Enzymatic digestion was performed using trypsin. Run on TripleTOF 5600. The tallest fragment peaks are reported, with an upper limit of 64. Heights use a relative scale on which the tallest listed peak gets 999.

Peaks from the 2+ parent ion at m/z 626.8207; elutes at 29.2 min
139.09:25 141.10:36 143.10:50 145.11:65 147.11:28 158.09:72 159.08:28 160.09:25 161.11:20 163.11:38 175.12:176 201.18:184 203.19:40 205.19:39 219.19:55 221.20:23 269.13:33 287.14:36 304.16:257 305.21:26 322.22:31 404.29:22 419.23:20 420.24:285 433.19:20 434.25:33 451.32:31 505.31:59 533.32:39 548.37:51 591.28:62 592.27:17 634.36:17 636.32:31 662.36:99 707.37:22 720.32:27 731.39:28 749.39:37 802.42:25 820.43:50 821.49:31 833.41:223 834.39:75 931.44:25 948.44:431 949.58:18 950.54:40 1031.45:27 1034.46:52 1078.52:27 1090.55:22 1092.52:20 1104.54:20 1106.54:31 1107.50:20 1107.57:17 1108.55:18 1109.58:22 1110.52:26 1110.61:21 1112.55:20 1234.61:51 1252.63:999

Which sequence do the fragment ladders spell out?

The precursor sits at m/z 626.8207 with charge 2+, so the neutral mass is 1251.627 Da.

y ladder from the C-terminus, baseline water + proton = 19.018:
y1 175.12: +156.10 = R
y2 304.16: +129.04 = E
y 591.28: +287.12 = a gap that fits T + W (order open)
y 720.32: +129.04 = E
y 833.41: +113.09 = L/I
Taking the last y ion from MH+ leaves 419.22 = D with the terminal +304.21

Start at 1.007 (a proton) and follow the b series from the N-terminus:
b1 420.24: +419.23 = D with the terminal +304.21
b2 533.32: +113.08 = L/I
b3 662.36: +129.04 = E
b4 749.39: +87.03 = S
b5 820.43: +71.04 = A
b7 1078.52: +258.09 = tentatively E + E
Between the last b ion and the whole peptide (MH+ - H2O): 156.10 = R

Across the two ladders, b 820.43 to the complement of y 304.16: 129.05 = E

Result: [+304.2054]-DLESAEER, 1251.625 Da (calculated). These steps cannot tell L from I.

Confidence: 99%
Explained peaks: [(1252.63, "parent"), (420.24, "b1"), (304.16, "y2"), (833.41, "y7"), (175.12, "y1"), (662.36, "b3"), (591.28, "y5"), (820.43, "b5"), (533.32, "b2"), (749.39, "b4"), (287.14, "y2-NH3"), (731.39, "b4-H2O"), (1078.52, "b7"), (720.32, "y6"), (305.21, "intact tag"), (802.42, "b5-H2O"), (634.36, "a3")]